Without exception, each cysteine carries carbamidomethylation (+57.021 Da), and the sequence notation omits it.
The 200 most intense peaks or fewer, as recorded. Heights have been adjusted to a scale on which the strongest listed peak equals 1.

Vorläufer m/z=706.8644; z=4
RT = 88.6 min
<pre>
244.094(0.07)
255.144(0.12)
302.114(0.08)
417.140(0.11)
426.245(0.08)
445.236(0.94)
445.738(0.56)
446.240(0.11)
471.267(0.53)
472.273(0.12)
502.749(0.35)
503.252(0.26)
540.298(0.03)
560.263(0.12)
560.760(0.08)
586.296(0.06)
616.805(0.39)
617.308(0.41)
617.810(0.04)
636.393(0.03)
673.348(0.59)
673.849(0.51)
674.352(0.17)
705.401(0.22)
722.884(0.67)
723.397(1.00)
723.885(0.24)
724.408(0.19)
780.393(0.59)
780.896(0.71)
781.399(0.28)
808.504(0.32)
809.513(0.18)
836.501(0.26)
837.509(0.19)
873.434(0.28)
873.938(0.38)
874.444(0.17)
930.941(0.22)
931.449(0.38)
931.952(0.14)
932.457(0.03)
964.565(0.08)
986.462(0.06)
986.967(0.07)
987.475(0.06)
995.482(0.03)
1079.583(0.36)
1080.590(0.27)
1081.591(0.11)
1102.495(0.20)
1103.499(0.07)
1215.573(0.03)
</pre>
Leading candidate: TPARPLSIQDWDVLIDDFRDAGAPR (high)
PTMs: none; Calculated mass: 2823.4304 Da; Intensity explained: 86%; Cleavages seen: 13 of 24; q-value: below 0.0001; Neutral mass: 2823.428 Da; Residues whose order the peaks leave open: T1-R4, P5-I8, F18-R19, A21-R25
Annotated peaks: 244.094 (int QD) | 255.144 (y2-NH3) | 302.114 (int DW) | 417.140 (int DWD) | 426.245 (b4) | 445.236 (y8^2) | 445.738 (y8^2+i) | 446.240 (y8^2+2i) | 471.267 (y5) | 472.273 (y5+i) | 502.749 (y9^2) | 503.252 (y9^2+i) | 540.298 (b10^2) | 560.263 (y10^2) | 560.760 (y10^2+i) | 586.296 (y6) | 616.805 (y11^2) | 617.308 (y11^2+i) | 617.810 (y11^2+2i) | 673.348 (y12^2) | 673.849 (y12^2+i) | 674.352 (y12^2+2i) | 722.884 (y13^2) | 780.393 (y14^2) | 780.896 (y14^2+i) | 781.399 (y14^2+2i) | 808.504 (a8) | 809.513 (a8+i) | 836.501 (b8) | 837.509 (b8+i) | 873.434 (y15^2) | 873.938 (y15^2+i) | 874.444 (y15^2+2i) | 930.941 (y16^2) | 931.449 (y16^2+i) | 931.952 (y16^2+2i) | 932.457 (y16^2+3i) | 964.565 (b9) | 1079.583 (b10) | 1080.590 (b10+i) | 1081.591 (b10+2i) | 1102.495 (y10-NH3) | 1103.499 (y10-NH3+i) | 1215.573 (y11-NH3)

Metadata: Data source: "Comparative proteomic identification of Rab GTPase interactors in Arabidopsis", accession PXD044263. Sampled organism(s): Arabidopsis thaliana. Protein cleavage by trypsin. What were the spectra measured on? Q Exactive.